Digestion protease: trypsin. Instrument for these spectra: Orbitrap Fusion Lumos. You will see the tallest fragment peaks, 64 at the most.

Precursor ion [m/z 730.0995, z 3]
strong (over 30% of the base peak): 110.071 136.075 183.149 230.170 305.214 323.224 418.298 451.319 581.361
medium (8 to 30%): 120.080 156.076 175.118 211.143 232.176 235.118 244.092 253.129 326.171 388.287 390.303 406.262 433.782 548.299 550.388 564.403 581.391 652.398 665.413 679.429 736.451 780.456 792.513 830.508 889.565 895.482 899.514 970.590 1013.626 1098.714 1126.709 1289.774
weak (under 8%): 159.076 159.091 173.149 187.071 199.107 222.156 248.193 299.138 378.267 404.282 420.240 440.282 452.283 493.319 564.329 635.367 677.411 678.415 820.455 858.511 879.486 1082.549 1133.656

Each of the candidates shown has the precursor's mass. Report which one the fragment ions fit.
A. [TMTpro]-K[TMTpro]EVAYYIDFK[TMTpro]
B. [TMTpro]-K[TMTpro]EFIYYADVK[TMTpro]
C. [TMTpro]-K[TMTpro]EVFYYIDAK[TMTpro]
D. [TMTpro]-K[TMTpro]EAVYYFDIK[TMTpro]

Candidate B, [TMTpro]-K[TMTpro]EFIYYADVK[TMTpro].

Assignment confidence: 99%
Peak assignments:
ion	m/z
imm(F)	120.08
imm(Y)	136.08
tag ion	305.21
b2(2+)	433.78
y1	451.32
y2	550.39
y3	665.41
y4	736.45
y5	899.51
b3	1013.63
a4	1098.71
b4	1126.71
b5	1289.77
Likely also present: [TMTpro]-LYAQDADGC[Carbamidomethyl]PIDIK[TMTpro] (3+), giving y2 564.40, b2 581.36, b3 652.40, y3 679.43, b4 780.46, y4 792.51, y5 889.57, b5 895.48